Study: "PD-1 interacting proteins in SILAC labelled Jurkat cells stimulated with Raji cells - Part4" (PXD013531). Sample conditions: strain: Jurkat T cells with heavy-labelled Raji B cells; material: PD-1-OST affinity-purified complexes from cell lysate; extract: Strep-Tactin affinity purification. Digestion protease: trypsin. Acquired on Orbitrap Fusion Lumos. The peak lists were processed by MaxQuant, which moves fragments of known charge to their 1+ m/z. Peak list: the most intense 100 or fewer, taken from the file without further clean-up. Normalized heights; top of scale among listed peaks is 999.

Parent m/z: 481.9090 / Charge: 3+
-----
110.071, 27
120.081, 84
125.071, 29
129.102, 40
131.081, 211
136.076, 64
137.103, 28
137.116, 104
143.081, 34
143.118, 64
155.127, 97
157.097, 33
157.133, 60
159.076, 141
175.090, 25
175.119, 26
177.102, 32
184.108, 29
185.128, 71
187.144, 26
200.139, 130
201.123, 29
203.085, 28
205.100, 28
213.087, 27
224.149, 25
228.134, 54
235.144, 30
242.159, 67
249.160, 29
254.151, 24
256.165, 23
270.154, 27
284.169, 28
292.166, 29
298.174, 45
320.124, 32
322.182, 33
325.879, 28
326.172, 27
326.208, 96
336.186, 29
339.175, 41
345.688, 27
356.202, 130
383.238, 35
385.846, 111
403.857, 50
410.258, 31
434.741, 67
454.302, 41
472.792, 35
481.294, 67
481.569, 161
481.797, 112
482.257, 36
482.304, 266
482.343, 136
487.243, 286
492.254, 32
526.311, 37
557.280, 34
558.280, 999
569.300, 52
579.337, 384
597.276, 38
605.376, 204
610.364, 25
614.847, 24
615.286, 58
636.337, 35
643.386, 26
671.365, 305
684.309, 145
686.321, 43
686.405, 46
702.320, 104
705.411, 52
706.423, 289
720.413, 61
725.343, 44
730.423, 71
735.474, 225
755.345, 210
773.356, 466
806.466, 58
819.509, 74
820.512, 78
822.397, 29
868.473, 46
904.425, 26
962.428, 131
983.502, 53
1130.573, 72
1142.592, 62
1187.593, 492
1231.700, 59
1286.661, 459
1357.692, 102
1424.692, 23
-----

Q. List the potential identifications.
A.
1. DK(+8.01)FTDSAIAMNSK(+8.01) [99%]

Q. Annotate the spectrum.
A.
120.081	imm(F)
137.116	y1-H2O
155.127	y1
224.149	a2
242.159	y2
256.165	int. AIA
336.186	y6++
339.175	y3-NH3
356.202	y3
487.243	y4
558.280	y5
597.276	b5-H2O
615.286	b5
671.365	y6
684.309	b6-H2O
702.320	b6
755.345	b7-H2O
773.356	b7